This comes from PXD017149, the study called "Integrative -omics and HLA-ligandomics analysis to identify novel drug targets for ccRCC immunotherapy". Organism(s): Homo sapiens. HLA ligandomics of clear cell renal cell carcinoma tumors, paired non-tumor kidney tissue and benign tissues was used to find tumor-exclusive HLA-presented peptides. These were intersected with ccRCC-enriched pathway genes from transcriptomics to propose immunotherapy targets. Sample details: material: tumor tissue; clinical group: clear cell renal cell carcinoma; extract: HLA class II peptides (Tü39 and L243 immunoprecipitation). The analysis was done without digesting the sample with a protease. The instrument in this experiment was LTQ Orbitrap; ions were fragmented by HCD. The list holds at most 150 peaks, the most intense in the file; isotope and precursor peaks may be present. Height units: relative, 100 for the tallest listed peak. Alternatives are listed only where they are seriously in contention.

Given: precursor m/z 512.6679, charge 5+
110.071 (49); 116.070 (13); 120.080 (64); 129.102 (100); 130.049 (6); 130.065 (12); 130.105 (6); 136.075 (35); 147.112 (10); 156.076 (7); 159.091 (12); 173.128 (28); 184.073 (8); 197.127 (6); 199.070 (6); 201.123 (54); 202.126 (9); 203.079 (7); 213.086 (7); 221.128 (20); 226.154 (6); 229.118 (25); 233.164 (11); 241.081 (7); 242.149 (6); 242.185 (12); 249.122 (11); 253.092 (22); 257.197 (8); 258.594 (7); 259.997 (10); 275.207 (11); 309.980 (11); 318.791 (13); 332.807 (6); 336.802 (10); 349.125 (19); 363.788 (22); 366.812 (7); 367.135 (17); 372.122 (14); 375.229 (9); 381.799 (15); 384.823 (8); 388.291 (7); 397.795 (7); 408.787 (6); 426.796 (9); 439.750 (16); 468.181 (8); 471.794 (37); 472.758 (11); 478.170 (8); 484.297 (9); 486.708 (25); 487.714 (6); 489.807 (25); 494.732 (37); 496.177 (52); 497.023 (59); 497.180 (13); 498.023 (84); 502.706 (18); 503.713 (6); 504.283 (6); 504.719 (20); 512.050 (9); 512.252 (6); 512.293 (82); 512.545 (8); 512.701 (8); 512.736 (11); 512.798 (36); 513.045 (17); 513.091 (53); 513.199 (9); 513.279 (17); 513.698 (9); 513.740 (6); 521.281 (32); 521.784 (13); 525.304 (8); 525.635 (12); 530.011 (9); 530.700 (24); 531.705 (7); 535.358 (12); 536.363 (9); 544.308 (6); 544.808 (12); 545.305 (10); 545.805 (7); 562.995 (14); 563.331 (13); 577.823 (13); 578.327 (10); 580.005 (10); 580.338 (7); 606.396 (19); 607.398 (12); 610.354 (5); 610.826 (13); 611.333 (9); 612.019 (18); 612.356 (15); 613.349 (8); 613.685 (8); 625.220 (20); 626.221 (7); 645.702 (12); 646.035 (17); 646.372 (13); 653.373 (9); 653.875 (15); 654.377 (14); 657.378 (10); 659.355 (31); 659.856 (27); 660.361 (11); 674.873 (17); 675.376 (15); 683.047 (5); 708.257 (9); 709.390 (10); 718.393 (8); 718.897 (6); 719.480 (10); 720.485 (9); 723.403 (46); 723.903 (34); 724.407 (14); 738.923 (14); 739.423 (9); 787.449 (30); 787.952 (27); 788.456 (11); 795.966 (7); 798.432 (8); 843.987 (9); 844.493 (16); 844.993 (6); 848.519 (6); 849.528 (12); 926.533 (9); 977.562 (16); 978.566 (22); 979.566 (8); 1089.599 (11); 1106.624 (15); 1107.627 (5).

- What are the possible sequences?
  HDNEETFLKKYLYEIARRHP (99%)

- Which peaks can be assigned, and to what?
  116.070 = y1, 375.229 = y6++, 439.750 = y7++, 521.281 = y8++, 577.823 = y9++, 659.355 = y10++, 723.403 = y11++, 787.449 = y12++, 525.304 = y12+++, 843.987 = y13++, 562.995 = y13+++, 612.019 = y14+++, 645.702 = y15+++, 253.092 = b2, 367.135 = b3, 184.073 = b3++, 496.177 = b4, 625.220 = b5, 349.125 = b3-H2O, 478.170 = b4-H2O, 708.257 = b6-H2O, 468.181 = a4, 110.071 = immonium H, 120.080 = immonium F, 136.075 = immonium Y, 497.180 = b4 isotope, 521.784 = y8++ isotope, 525.635 = y12+++ isotope, 563.331 = y13+++ isotope, 578.327 = y9++ isotope, 612.356 = y14+++ isotope, 626.221 = b5 isotope, 646.035 = y15+++ isotope, 646.372 = y15+++ 2nd isotope, 659.856 = y10++ isotope, 660.361 = y10++ 2nd isotope, 723.903 = y11++ isotope, 724.407 = y11++ 2nd isotope, 787.952 = y12++ isotope, 788.456 = y12++ 2nd isotope, 844.493 = y13++ isotope, 844.993 = y13++ 2nd isotope

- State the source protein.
  Albumin (ALB, P02768), residues 152 to 171.

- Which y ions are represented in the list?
  y1, y6, y7, y8, y9, y10, y11, y12, y13, y14 and y15.

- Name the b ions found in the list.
  b2, b3, b4 and b5.